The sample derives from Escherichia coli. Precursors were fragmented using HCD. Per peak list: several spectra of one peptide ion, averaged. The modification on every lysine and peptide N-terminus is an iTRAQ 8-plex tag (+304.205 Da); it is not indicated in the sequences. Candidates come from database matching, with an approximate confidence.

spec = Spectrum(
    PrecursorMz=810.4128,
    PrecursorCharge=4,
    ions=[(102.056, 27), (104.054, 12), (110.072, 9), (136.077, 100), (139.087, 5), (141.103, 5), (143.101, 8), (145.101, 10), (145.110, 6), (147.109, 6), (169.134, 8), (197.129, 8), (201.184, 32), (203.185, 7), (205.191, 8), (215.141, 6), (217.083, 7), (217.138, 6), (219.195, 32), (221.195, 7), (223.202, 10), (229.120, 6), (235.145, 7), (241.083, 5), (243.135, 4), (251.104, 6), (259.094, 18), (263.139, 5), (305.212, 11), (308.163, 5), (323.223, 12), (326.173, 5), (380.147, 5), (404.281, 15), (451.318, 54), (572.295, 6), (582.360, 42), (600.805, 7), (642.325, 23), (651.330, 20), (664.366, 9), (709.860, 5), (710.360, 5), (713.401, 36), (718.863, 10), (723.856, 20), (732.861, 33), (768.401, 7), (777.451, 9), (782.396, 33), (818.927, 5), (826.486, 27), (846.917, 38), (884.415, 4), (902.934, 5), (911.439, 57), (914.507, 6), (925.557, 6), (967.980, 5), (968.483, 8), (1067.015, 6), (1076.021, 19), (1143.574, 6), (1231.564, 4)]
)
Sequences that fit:
#1 VMELHNDGTYVEEITDYVLMMK: 0.99
Modifications: only the fixed ones | Chemical formula: C129[13C]14H228N32[15N]2O44S3 | Theoretical neutral mass: 3237.6221 Da | Organism: Escherichia coli
Annotated peaks: 451.318 y_1 | 582.360 y_2 | 713.401 y_3 | 826.486 y_4 | 925.557 y_5 | 404.281 b_1 | 664.366 b_3 | 777.451 b_4 | 914.507 b_5 | 1143.574 b_7 | 572.295 b_7^2+ | 600.805 b_8^2+ | 651.330 b_9^2+ | 732.861 b_10^2+ | 782.396 b_11^2+ | 846.917 b_12^2+ | 911.439 b_13^2+ | 967.980 b_14^2+ | 1076.021 b_16^2+ | 642.325 b_9-H2O^2+ | 723.856 b_10-H2O^2+ | 1067.015 b_16-H2O^2+ | 197.129 internal-IT-H2O | 215.141 internal-IT | 217.083 internal-TD | 229.120 internal-VE | 235.145 internal-YV-CO | 241.083 internal-EE-H2O | 243.135 internal-EL | 259.094 internal-EE | 263.139 internal-YV | 380.147 internal-TDY | 102.056 E immonium | 104.054 M immonium | 110.072 H immonium | 136.077 Y immonium | 305.212 intact tag | 968.483 b_14^2+ iso1